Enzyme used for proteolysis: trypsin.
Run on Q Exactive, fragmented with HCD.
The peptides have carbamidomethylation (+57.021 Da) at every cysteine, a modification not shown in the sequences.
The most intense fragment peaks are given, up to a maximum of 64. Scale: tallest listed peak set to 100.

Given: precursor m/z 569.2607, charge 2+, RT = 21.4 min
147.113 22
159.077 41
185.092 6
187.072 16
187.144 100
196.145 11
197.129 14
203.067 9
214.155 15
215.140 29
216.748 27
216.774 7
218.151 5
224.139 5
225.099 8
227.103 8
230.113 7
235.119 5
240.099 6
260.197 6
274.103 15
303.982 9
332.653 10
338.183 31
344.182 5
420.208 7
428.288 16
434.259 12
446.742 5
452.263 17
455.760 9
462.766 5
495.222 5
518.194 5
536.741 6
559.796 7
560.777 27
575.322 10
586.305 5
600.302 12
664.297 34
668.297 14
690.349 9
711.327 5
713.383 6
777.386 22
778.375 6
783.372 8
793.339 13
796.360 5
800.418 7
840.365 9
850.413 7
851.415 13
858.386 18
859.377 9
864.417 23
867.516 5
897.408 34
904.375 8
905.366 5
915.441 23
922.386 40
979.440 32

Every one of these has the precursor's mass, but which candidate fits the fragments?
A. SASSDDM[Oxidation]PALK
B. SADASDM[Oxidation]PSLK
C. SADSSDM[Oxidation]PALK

C
Matching b and y ions: 7 for A, 6 for B and 10 for C.

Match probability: 99%
Fragment ions: y1 at 147.113, y2 at 260.197, y4 at 428.288, y5 at 575.322, y6 at 690.349, y7 at 777.386, y8 at 864.417, y9 at 979.440, b2 at 159.077, b3 at 274.103, y7-CH4SO at 713.383, y8-CH4SO at 800.418, y9-CH4SO at 915.441